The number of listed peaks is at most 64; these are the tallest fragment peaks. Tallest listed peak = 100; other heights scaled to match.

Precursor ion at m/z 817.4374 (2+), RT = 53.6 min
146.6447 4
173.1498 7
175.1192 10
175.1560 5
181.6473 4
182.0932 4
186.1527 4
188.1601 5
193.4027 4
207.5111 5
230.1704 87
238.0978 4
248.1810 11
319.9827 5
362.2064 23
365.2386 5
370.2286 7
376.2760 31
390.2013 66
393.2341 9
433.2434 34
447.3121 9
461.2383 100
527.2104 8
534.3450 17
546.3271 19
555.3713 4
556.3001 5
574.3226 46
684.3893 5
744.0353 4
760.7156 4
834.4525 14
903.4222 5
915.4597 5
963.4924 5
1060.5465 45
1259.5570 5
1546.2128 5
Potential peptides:
#1 [TMT6plex]-C[Carbamidomethyl]AIPEGNESAK[TMT6plex] [0.99]
Modifications: a TMT 6/10/11-plex tag on the N-terminus, carbamidomethylation on C1 and a TMT 6/10/11-plex tag on K11
Theoretical neutral mass: 1632.8547 Da
Bond coverage: 8 of 10
Protein: Ankyrin-2 (Ank2, Q8C8R3)
Residues: 2810-2820
Observed mass: 1632.860 Da
Residues the ladder does not order: G6-E8
Ions assigned: [(461.2383, "b2"), (230.1704, "tag ion"), (390.2013, "b1"), (574.3226, "b3"), (1060.5465, "y8"), (433.2434, "a2"), (376.2760, "y1"), (362.2064, "a1"), (546.3271, "a3"), (534.3450, "y3"), (834.4525, "y6"), (447.3121, "y2"), (527.2104, "int. PEGNE"), (963.4924, "y7")]

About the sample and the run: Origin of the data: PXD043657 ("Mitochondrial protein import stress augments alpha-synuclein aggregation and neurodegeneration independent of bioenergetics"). Sample: Mus musculus. Experimental condition: material: spinal cord, Triton X-100 insoluble fraction; extract: 0.5% Triton X-100 insoluble fraction. The proteins were cleaved with trypsin. Instrument of acquisition: Orbitrap Fusion Lumos.